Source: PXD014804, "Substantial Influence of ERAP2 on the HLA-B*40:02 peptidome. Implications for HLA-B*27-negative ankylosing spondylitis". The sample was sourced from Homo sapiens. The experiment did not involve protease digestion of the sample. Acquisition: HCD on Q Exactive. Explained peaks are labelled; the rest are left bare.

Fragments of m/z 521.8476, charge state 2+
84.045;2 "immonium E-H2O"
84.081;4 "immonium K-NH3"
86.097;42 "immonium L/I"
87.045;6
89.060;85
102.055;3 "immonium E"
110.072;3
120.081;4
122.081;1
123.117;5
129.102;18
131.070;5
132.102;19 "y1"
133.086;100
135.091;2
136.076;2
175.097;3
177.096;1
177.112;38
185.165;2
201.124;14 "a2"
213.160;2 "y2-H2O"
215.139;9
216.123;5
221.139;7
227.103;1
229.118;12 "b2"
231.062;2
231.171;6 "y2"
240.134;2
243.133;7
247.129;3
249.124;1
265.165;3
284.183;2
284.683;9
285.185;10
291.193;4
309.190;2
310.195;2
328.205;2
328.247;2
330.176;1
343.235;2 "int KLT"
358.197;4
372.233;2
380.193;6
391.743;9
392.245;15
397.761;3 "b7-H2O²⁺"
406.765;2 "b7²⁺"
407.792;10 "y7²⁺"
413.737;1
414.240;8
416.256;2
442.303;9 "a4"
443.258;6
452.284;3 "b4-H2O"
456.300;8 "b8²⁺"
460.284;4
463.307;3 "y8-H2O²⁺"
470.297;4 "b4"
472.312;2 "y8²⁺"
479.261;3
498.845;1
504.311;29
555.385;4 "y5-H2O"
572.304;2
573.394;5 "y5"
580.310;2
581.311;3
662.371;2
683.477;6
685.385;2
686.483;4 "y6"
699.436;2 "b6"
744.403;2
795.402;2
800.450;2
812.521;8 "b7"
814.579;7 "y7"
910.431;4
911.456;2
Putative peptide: VEKLTKLVL - 99%
Formula: C49H91N11O13 | Mass error: +0.8 ppm | Explained intensity: 28% | Backbone bonds with an ion: 7 of 8 | Protein: Exocyst complex component 2 (EXOC2, Q96KP1) | Residues: 452-460 | Organism: Homo sapiens | Measured neutral mass: 1041.681 Da